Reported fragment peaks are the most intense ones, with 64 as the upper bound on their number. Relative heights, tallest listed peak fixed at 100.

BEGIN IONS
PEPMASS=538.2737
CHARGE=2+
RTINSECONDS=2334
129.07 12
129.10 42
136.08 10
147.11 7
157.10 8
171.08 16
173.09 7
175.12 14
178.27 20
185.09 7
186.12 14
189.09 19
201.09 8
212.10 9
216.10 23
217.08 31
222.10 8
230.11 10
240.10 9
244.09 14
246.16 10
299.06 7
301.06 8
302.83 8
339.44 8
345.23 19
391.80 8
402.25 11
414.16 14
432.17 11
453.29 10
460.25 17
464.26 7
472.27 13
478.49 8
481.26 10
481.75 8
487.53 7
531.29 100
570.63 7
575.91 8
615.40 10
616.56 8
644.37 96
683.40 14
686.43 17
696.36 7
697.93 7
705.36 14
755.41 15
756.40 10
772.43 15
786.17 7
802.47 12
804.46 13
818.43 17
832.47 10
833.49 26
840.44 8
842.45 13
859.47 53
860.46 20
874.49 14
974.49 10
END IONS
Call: TDSQIADVAR (confident, 99%)
Modifications: none; Molecular formula: C43H74N14O18; Error: +2.1 ppm; Explained intensity: 44%; Backbone bonds with an ion: 9 of 9; Organism: Homo sapiens; Measured neutral mass: 1074.533 Da; Order not fixed by the main ion series: none
Peak labels: 175.12: y_1, 189.09: a_2, 216.10: int. SQ, 217.08: b_2, 246.16: y_2, 345.23: y_3, 414.16: b_4-H2O, 432.17: b_4, 460.25: y_4, 531.29: y_5, 644.37: y_6, 755.41: y_7-NH3, 772.43: y_7, 859.47: y_8, 974.49: y_9

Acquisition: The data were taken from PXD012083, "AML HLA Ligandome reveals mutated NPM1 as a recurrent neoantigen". Sample: Homo sapiens. The sample: clinical group: acute myeloid leukemia; extract: HLA-bound peptides (immunoprecipitation). Undigested sample; no protease applied. Fragmentation was done with HCD.